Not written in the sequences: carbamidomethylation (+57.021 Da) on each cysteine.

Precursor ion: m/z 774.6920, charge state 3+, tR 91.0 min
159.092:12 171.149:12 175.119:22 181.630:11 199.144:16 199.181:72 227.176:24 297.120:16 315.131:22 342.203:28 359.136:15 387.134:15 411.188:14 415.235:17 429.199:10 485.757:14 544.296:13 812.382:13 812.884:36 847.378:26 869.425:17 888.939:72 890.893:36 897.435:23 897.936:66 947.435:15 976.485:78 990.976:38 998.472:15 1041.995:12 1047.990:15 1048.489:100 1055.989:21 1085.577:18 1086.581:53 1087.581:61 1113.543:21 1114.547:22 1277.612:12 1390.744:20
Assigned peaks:
y14^2: 847.378
y15^2: 890.893
y16^2: 947.435
b4: 429.199
b4-H2O: 411.188
imm W: 159.092
Peptide: (ac)-AVDTLSPDWEFDRVDDGSQK
Posterior probability: 0.60
Runners-up: none

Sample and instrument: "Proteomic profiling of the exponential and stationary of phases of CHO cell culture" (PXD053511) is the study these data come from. The sample material stems from Cricetulus griseus. The digest was prepared with trypsin. Recorded with HCD fragmentation (instrument: Orbitrap Eclipse).